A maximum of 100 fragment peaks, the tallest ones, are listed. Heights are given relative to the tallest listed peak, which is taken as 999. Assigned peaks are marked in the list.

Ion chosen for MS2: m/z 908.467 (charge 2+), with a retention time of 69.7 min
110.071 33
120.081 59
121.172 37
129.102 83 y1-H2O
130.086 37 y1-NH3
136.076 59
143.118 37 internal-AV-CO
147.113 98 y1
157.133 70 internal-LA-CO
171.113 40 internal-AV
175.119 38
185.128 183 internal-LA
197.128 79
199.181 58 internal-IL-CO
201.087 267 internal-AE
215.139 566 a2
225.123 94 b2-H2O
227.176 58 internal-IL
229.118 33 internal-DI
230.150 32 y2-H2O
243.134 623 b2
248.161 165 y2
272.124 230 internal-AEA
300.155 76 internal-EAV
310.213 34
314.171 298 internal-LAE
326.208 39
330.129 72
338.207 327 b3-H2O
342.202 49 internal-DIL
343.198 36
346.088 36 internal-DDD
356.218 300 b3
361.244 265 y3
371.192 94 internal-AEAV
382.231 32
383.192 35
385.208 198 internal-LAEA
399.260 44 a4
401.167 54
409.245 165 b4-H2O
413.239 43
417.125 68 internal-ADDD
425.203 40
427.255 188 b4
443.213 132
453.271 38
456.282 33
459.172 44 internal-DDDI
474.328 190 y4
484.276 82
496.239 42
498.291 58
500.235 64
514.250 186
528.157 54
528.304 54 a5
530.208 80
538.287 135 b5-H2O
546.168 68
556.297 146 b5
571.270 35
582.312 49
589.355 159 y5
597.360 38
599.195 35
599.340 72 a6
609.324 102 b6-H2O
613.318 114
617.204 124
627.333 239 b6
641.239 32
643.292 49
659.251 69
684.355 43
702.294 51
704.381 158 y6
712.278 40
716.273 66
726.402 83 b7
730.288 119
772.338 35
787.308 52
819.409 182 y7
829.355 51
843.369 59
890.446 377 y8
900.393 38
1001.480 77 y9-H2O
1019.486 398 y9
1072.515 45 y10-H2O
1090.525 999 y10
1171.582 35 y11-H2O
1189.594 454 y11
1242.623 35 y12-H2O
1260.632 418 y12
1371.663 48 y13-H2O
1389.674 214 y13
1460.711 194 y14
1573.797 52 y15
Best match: EILAEAVAEADDDILTK, 99%
PTMs: none; Chemical formula: C78H130N18O31; Monoisotopic mass: 1814.9149 Da; Matched intensity: 79%; Bonds covered: 15 of 16; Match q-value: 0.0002; Observed mass: 1814.919 Da; Stretches of unproven order: E1-I2

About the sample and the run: Protease for the digest: trypsin. Fragmentation: HCD; instrument: Orbitrap Exploris 480.